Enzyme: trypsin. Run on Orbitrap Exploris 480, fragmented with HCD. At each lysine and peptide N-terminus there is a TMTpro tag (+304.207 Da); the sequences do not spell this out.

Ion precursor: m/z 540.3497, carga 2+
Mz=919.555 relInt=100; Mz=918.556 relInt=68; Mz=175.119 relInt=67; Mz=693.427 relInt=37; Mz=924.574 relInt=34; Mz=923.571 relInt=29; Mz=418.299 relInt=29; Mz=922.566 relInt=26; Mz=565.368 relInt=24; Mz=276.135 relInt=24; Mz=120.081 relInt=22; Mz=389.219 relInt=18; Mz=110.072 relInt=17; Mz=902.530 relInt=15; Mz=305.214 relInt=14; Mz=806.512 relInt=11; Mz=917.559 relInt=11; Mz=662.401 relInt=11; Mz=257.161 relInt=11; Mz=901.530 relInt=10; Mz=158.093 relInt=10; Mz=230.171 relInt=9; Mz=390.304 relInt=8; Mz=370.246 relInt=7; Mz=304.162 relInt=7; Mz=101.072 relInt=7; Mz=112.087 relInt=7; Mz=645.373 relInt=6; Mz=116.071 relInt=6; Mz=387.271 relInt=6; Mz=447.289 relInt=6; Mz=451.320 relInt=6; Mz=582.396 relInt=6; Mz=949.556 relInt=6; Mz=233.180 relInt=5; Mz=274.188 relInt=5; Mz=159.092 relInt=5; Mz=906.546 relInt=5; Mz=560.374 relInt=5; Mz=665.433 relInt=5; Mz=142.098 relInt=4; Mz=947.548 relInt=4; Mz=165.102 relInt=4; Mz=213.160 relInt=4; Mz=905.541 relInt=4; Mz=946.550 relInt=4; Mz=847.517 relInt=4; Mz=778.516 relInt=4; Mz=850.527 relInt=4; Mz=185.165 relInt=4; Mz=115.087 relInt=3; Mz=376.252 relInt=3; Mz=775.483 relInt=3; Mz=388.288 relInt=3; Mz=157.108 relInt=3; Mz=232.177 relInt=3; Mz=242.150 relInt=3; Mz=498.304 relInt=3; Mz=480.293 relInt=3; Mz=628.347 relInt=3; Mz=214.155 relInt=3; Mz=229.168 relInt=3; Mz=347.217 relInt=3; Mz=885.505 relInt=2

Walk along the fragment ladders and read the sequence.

A precursor at m/z 540.3497 with charge 2+ means a neutral mass of 1078.685 Da.

Starting from water plus a proton (19.018), the y series reads from the C-terminus:
y1 175.119: +156.101 = R
y2 274.188: +99.069 = V
y3 387.271: +113.083 = L/I
y(n) 662.401: +275.130 = possibly F + Q
Between the last y ion and the whole peptide (MH+): 417.29 = L/I with the terminal +304.21

b ladder, starting at 1.007 for a proton, read from the N-terminus:
b1 418.299: +417.292 = L/I with the terminal +304.21
b2 565.368: +147.069 = F
b(n) 693.427: +128.059 = possibly Q, or A + G
b(n) 806.512: +113.085 = L/I
Final b -> MH+ less water: 255.17 = possibly R + V

Reading, N- to C-terminus: LF{128.059}LVR (unresolved stretches are given as masses). L = Leu or Ile.

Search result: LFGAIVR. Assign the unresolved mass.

128.059 Da is GA, whose residues add up to 128.059.
Its calculated mass is 1078.682 Da, and the precursor gives 1078.685.

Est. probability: 0.99
Fragment matches: 112.087 Imm-R-NH3 | 120.081 Imm-F | 157.108 y1-H2O | 158.093 y1-NH3 | 175.119 y1 | 242.150 internal GAI | 257.161 y2-NH3 | 274.188 y2 | 276.135 internal FGA | 305.214 cleaved tag | 370.246 y3-NH3 | 387.271 y3 | 389.219 internal FGAI | 390.304 a1 | 418.299 b1 | 498.304 y5-NH3 | 565.368 b2 | 645.373 y6-NH3 | 662.401 y6 | 665.433 a4 | 693.427 b4 | 778.516 a5 | 806.512 b5